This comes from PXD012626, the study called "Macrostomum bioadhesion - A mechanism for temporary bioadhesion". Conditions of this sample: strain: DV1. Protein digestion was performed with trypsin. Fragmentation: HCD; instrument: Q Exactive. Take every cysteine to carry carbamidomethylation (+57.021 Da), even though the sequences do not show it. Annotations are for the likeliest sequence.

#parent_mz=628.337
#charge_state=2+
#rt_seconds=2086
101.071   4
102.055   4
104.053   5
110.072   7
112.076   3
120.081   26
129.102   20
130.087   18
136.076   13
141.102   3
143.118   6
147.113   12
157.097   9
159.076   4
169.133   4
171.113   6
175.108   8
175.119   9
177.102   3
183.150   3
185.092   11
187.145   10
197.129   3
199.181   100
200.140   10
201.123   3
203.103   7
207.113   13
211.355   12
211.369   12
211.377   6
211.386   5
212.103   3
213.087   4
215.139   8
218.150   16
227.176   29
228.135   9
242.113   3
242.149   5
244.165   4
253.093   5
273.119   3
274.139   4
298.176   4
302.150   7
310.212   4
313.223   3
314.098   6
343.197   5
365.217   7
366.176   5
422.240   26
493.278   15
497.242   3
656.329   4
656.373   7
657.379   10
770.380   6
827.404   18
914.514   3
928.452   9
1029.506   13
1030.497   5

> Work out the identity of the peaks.
a2 199.181; b2 227.176; imm F 120.081; y4 422.240; y1-H2O 129.102; y1-NH3 130.087; y8 827.404; y2 218.150; y5 493.278; y10 1029.506; imm Y 136.076; y1 147.113; TT-H2O internal 185.092; y2-H2O 200.140; LT-CO internal 187.145; y9 928.452; LT internal 215.139; TT-CO internal 175.108; TT internal 203.103; y3 365.217; y7 770.380; TG internal 159.076; b3-H2O 310.212; LT-H2O internal 197.129; y2-NH3 201.123; TGN internal 273.119

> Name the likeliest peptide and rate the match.
LLTTGNYAGFAK
Match probability: 99%